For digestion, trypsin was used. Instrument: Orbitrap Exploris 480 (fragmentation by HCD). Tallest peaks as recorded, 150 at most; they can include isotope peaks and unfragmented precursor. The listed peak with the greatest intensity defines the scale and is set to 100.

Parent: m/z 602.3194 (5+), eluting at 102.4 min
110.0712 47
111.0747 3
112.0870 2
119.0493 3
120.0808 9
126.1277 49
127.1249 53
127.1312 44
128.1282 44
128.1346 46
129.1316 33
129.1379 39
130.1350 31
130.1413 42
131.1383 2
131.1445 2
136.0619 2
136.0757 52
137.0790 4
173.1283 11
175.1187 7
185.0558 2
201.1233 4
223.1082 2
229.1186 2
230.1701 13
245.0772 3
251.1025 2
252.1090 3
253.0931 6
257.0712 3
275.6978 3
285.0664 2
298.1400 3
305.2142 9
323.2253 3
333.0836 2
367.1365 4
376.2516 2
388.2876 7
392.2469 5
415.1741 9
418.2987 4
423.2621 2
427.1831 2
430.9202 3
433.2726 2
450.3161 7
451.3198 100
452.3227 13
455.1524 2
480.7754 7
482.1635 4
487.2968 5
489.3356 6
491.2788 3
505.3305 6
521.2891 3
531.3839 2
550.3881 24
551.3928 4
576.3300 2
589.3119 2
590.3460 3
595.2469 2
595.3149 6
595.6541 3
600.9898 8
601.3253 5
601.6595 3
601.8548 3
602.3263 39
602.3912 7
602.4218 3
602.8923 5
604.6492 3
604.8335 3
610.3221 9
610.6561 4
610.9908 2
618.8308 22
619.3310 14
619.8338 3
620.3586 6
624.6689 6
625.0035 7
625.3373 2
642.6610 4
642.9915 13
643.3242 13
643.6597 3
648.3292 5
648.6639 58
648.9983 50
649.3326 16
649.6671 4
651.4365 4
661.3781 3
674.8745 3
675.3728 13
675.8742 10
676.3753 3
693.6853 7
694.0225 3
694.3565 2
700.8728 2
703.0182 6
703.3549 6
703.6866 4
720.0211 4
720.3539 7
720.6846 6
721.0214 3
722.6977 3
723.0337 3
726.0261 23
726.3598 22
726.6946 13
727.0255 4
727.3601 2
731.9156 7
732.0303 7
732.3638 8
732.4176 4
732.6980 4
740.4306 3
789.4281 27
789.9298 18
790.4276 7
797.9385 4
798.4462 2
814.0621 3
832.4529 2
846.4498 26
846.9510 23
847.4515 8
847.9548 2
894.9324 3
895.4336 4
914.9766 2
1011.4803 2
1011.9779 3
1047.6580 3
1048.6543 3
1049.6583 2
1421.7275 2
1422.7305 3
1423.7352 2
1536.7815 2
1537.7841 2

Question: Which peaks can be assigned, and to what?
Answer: 451.3198 y1 +K[TMTpro], 550.3881 y2 +V, 275.6978 y2²⁺, 651.4365 y3 +T, 491.2788 b2 +[TMTpro]-GE, 590.3460 b3 +V, 423.2621 b5²⁺ +VR, 480.7754 b6²⁺ +D, 618.8308 b8²⁺ +FE, 675.3728 b9²⁺ +I, 731.9156 b10²⁺ +I, 789.4281 b11²⁺ +D, 846.4498 b12²⁺ +N, 914.9766 b13²⁺ +H, 610.3221 b13³⁺, 648.6639 b14³⁺ +D, 703.0182 b15³⁺ +Y, 732.0303 b16³⁺ +S, 173.1283 int TV-CO, 201.1233 int TV, 223.1082 int YS-CO, 229.1186 int EV, 251.1025 int YS, 252.1090 int NH, 253.0931 int HD, 367.1365 int DNH, 482.1635 int DNHD, 110.0712 immonium H, 112.0870 immonium R-NH3, 120.0808 immonium F, 136.0757 immonium Y, 305.2142 tag ion, 126.1277 tag reporter, 127.1249 tag reporter, 127.1312 tag reporter, 128.1282 tag reporter, 128.1346 tag reporter, 129.1316 tag reporter, 129.1379 tag reporter, 130.1350 tag reporter, 130.1413 tag reporter, 131.1383 tag reporter, 131.1445 tag reporter, 111.0747 immonium H+i, 137.0790 immonium Y+i, 452.3227 y1+i, 551.3928 y2+i, 610.6561 b13³⁺+i, 610.9908 b13³⁺+2i, 619.3310 b8²⁺+i, 619.8338 b8²⁺+2i, 648.9983 b14³⁺+i, 649.3326 b14³⁺+2i, 649.6671 b14³⁺+3i, 675.8742 b9²⁺+i, 676.3753 b9²⁺+2i, 703.3549 b15³⁺+i, 703.6866 b15³⁺+2i, 732.3638 b16³⁺+i, 732.4176 b10²⁺+i, 732.6980 b16³⁺+2i, 789.9298 b11²⁺+i, 790.4276 b11²⁺+2i, 846.9510 b12²⁺+i, 847.4515 b12²⁺+2i, 847.9548 b12²⁺+3i

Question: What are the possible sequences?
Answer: [TMTpro]-GEVVRDFEIIDNHDYSYTVK[TMTpro], probability 99%

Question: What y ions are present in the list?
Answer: y1, y2 and y3.

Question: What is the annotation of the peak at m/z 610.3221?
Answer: m/z 610.3221 represents b13³⁺, namely the first 13 residues (GEVVRDFEIIDNH), charge 3+.

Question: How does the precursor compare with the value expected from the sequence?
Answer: Theoretical m/z = 602.3190, thus error = +0.7 ppm.

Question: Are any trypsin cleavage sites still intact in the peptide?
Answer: 1 in total, after R5.